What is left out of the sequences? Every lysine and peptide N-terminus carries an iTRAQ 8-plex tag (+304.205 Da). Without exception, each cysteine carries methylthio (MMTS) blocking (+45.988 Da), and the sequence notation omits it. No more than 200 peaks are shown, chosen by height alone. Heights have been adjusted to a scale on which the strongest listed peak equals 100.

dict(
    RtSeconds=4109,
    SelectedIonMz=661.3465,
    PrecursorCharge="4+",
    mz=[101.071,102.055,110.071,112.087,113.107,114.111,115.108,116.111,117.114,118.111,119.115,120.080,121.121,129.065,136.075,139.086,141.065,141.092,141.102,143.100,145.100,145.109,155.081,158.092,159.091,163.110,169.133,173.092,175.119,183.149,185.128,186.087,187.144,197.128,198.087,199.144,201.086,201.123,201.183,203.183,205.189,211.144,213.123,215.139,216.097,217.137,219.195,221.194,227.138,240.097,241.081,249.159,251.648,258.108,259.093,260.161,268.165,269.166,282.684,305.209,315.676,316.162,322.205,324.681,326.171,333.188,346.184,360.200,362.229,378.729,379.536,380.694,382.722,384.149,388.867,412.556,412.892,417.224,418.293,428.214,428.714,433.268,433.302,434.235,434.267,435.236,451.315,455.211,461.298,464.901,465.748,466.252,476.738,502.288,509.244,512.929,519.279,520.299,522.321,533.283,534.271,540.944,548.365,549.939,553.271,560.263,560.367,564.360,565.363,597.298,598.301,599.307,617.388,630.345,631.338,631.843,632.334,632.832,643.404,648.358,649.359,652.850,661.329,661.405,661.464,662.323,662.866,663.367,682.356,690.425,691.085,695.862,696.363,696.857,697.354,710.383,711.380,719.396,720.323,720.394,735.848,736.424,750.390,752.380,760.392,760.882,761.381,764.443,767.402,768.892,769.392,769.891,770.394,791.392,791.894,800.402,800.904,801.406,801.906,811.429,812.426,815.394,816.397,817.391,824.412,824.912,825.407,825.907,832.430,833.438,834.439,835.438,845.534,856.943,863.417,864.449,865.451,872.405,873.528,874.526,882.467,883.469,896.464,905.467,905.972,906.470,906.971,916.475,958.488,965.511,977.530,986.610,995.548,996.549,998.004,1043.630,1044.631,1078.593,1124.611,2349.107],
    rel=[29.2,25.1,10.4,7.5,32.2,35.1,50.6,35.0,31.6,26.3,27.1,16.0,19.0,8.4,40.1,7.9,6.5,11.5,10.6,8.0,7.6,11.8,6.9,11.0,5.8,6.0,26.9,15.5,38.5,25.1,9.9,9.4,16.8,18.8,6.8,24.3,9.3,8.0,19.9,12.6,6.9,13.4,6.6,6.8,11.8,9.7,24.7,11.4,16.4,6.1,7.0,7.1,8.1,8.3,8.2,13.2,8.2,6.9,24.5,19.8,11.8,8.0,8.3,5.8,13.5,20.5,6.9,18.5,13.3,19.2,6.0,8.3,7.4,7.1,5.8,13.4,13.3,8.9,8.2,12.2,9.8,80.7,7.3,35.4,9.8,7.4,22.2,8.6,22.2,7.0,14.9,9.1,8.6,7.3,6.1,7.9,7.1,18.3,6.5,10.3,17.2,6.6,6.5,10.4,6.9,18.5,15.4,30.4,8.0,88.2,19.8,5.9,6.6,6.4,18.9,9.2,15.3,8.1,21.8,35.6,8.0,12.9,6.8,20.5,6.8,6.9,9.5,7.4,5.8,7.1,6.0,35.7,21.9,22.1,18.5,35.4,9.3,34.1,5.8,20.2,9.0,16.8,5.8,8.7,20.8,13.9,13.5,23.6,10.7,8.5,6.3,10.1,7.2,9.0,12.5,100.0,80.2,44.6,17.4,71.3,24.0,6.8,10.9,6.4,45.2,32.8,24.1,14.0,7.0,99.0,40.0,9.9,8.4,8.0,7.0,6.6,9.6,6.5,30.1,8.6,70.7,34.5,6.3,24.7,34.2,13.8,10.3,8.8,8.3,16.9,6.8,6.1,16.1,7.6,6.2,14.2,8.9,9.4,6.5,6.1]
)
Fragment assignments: 175.119 (y_1 +R); 333.188 (y_3 +GT); 434.235 (y_4 +T); 597.298 (y_5 +Y); 710.383 (y_6 +I); 811.429 (y_7 +T); 882.467 (y_8 +A); 995.548 (y_9 +I); 800.402 (y_14(2+)); 856.943 (y_15(2+) +L); 905.467 (y_16(2+) +P); 998.004 (y_18(2+) +AN); 433.268 (b_1 +Q); 520.299 (b_2 +S); 648.358 (b_3 +Q); 719.396 (b_4 +A); 833.438 (b_5 +N); 158.092 (y_1-17); 316.162 (y_3-17); 864.449 (y_8-18); 977.530 (y_9-18); 791.392 (y_14-18(2+)); 791.894 (y_14-17(2+)); 896.464 (y_16-18(2+)); 502.288 (b_2-18); 630.345 (b_3-18); 631.338 (b_3-17); 155.081 (internal AT-18); 169.133 (internal PV-28); 173.092 (internal AT); 183.149 (internal PL-28); 185.128 (internal IA); 186.087 (internal AN); 187.144 (internal TI-28); 197.128 (internal PV); 198.087 (internal SQ-18); 211.144 (internal PL); 215.139 (internal TI); 216.097 (internal SQ); 240.097 (internal EQ-18); 258.108 (internal EQ); 101.071 (imm(Q)); 102.055 (imm(E)); 112.087 (imm(R-17)); 136.075 (imm(Y)); 113.107 (reporter ion); 114.111 (reporter ion); 115.108 (reporter ion); 116.111 (reporter ion); 117.114 (reporter ion); 118.111 (reporter ion); 119.115 (reporter ion); 121.121 (reporter ion); 434.267 (b_1+i); 435.236 (y_4+i); 598.301 (y_5+i); 599.307 (y_5+2i); 649.359 (b_3+i); 711.380 (y_6+i); 720.394 (b_4+i); 800.904 (y_14(2+)+i); 801.406 (y_14(2+)+2i); 801.906 (y_14(2+)+3i); 812.426 (y_7+i); 834.439 (b_5+i); 835.438 (b_5+2i); 883.469 (y_8+i); 905.972 (y_16(2+)+i); 906.470 (y_16(2+)+2i); 906.971 (y_16(2+)+3i); 996.549 (y_9+i)
Proposed sequence: QSQANPLPVEEQIATIYTGTR and a sodium ion in place of a proton (+21.982 Da), position not fixed by the fragments - 0.90

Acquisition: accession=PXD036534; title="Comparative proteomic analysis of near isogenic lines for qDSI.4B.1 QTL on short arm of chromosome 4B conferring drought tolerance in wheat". The sample under study is from Triticum aestivum. Flag leaf protein extracted in SDS buffer, chloroform/methanol precipitated, trypsin digested, reduced/alkylated (TCEP/MMTS), iTRAQ 8-plex labelled and pooled; high-pH C18 fractionation into 12 fractions; nanoLC C18 on Q Exactive HF, data-dependent MS/MS. Proteins were subjected to digestion with trypsin. Which instrument? Q Exactive HF.